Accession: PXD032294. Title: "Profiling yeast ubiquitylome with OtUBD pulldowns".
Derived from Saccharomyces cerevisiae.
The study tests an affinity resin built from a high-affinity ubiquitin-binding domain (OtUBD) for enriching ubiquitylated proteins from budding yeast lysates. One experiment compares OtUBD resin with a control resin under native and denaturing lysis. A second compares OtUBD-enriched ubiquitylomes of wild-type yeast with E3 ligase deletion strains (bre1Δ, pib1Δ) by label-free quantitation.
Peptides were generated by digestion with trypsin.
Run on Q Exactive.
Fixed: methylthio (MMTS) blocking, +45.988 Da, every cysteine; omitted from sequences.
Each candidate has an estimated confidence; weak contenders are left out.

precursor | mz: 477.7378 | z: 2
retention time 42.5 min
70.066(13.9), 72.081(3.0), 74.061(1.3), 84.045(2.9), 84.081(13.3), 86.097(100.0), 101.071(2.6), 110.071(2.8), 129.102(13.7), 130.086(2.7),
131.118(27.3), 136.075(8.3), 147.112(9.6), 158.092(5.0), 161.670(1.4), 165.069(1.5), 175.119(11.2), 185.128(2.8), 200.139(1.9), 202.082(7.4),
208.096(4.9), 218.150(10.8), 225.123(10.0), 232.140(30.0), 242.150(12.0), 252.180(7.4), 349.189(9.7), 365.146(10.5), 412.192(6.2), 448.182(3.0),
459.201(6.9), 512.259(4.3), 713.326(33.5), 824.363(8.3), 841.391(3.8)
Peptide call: LQSNYMAK
Confidence: 99%
Mods: none
Molecular formula: C41H67N11O13S
Mass error: -3.1 ppm
Bonds covered: 6 of 7
Species: Saccharomyces cerevisiae
Observed mass: 953.461 Da
Order not fixed by the main ion series: S3-N4
Peak assignments:
* 84.045 = imm(Q-NH3)
* 84.081 = imm(K-NH3)
* 86.097 = imm(L/I)
* 101.071 = imm(Q)
* 129.102 = y1-H2O+
* 130.086 = y1-NH3+
* 136.075 = imm(Y)
* 147.112 = y1+
* 200.139 = y2-H2O+
* 202.082 = internal-SN
* 218.150 = y2+
* 225.123 = b2-NH3+
* 242.150 = b2+
* 349.189 = y3+
* 365.146 = internal-SNY
* 412.192 = y7-H2O++
* 512.259 = y4+
* 713.326 = y6+
* 824.363 = y7-NH3+
* 841.391 = y7+